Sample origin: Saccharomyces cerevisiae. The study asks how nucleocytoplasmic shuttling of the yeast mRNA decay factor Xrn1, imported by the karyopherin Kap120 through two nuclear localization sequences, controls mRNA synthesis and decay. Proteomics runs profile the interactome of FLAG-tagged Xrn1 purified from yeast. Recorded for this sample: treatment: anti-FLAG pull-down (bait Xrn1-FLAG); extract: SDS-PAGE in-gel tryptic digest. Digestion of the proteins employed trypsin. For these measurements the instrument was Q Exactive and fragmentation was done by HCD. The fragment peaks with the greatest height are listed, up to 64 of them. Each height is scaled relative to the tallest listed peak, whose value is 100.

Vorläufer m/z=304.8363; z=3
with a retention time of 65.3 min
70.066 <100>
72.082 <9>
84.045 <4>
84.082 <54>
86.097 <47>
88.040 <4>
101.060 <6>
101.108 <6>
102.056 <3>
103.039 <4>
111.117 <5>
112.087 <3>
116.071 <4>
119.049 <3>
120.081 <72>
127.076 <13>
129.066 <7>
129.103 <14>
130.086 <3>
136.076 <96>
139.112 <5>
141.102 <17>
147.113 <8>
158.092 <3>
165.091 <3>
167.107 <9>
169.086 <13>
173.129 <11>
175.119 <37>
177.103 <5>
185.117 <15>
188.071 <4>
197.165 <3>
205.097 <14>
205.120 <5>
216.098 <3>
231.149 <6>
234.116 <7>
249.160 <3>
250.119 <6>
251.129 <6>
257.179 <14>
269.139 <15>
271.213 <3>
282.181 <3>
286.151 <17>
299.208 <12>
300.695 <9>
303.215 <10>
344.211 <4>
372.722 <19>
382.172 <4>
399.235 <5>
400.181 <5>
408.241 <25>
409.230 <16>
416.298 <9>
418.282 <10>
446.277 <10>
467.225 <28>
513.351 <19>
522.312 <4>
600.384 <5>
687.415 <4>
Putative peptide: KIGFYER (0.50); or something unlisted (0.50)
Labelled peaks: 84.045 is E-H2O immonium; 84.082 is K-NH3 immonium; 86.097 is L/I immonium; 101.108 is a1; 102.056 is E immonium; 112.087 is R-NH3 immonium; 120.081 is F immonium; 136.076 is Y immonium; 141.102 is b3-H2O++; 158.092 is y1-NH3; 175.119 is y1; 177.103 is int. GF-CO; 205.097 is int. GF; 234.116 is y3++; 271.213 is a3; 282.181 is b3-NH3; 286.151 is y2-H2O; 299.208 is b3; 418.282 is a4; 446.277 is b4; 467.225 is y3